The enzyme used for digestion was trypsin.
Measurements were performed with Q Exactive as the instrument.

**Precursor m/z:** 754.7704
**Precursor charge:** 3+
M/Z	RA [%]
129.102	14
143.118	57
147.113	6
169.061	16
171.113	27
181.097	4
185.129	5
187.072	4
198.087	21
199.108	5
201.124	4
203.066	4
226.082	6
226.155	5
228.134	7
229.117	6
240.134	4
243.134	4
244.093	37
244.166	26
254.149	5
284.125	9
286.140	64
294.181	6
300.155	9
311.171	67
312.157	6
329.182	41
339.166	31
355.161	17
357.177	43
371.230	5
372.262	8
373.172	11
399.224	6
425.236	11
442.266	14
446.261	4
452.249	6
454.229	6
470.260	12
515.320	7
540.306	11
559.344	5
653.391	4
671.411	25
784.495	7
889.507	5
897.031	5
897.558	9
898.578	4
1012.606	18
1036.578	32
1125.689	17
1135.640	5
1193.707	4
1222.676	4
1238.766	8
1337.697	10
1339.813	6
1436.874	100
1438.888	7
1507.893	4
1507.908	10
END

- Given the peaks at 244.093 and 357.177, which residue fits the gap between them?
  Difference 113.084, in line with leucine or isoleucine (L/I) (residue mass 113.084).

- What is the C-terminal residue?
  The residue is lysine (K).

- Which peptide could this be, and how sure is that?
  #1 EGGILGDLAPTLLDLLGVE[Methyl]KPK	highly likely

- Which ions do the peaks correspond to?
  y1 147.113 | y2 244.166 | y3 372.262 | y4 515.320 | y6 671.411 | y7 784.495 | y9 1012.606 | y10 1125.689 | y11 1238.766 | y12 1339.813 | y13 1436.874 | y14 1507.908 | y17^2 897.031 | b2 187.072 | b3 244.093 | b4 357.177 | b5 470.260 | y1-18 129.102 | y2-18 226.155 | y6-18 653.391 | b2-18 169.061 | b3-18 226.082 | b4-18 339.166 | b5-18 452.249 | a4 329.182 | a5 442.266 | int. GI-28 143.118 | int. GI 171.113 | int. PT-18 181.097 | int. LA 185.129 | int. PT 199.108 | int. DL-28 201.124 | int. GGI 228.134 | int. DL 229.117 | int. VE[Methyl] 243.134 | int. LGD 286.140 | int. DLA 300.155 | int. VE[Methyl]K 371.230 | int. ILGD 399.224 | int. PTLLD 540.306

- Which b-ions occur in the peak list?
  b2, b3, b4 and b5.